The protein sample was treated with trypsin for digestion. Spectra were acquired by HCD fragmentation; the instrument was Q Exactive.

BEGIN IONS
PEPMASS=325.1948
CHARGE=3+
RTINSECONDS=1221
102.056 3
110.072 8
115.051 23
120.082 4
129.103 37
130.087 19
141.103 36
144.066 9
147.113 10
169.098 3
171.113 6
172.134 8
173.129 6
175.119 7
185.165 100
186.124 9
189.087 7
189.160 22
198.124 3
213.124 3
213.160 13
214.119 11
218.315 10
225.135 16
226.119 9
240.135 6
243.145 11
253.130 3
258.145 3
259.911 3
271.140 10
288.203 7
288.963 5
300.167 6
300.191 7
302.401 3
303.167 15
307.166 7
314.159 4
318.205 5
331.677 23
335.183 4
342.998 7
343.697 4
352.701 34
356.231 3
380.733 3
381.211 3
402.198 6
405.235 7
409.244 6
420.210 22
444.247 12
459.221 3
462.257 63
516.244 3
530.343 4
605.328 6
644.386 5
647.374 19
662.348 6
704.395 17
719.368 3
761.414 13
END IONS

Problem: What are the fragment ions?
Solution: 147.113 = y1 | 605.328 = y4 | 303.167 = y4++ | 662.348 = y5 | 331.677 = y5++ | 761.414 = y6 | 381.211 = y6++ | 213.160 = b2 | 129.103 = y1-H2O | 130.087 = y1-NH3 | 185.165 = a2 | 459.221 = internal K[GG]ES | 516.244 = internal GK[GG]ES | 102.056 = E immonium

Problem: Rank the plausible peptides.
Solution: {"VIVGK[GG]ESK": 0.90}

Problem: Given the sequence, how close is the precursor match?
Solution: theoretical_mz=325.1941; error=+2.2 ppm.

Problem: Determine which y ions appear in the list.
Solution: y1, y4, y5 and y6.

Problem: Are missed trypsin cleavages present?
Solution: Zero missed sites.

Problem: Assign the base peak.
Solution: It is a2 at m/z 185.165: the first 2 residues (VI), charge 1+, minus CO.